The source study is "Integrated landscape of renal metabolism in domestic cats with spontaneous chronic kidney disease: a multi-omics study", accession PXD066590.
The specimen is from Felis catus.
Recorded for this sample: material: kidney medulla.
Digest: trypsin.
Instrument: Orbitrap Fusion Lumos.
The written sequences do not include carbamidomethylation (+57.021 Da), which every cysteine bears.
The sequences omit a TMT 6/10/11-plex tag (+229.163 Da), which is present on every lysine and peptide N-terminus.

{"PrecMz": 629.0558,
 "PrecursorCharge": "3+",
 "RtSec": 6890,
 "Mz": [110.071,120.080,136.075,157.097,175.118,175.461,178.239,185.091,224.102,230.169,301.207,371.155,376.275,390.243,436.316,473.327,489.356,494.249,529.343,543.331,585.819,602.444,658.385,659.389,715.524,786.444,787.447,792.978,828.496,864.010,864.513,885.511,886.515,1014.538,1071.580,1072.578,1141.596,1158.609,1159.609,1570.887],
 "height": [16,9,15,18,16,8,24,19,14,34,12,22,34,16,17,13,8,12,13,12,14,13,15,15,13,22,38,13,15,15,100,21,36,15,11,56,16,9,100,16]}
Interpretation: ALELENDRLLLK
P(correct): 99%
Lower-ranked matches: none close
Molecular formula: C79[13C]8H151N19[15N]2O24
Calculated monoisotopic mass: 1884.1450 Da
Precursor mass error: +0.3 ppm
Share of listed intensity explained: 21%
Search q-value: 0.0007
Neutral mass: 1884.146 Da
Order not shown by the fragments: L2-E3, L4-D7
Peak labels: 376.275: y1, 489.356: y2, 602.444: y3, 715.524: y4, 436.316: y5²⁺, 792.978: y11²⁺, 301.207: b1, 543.331: b3, 1014.538: b7, 585.819: b8²⁺, 230.169: tag ion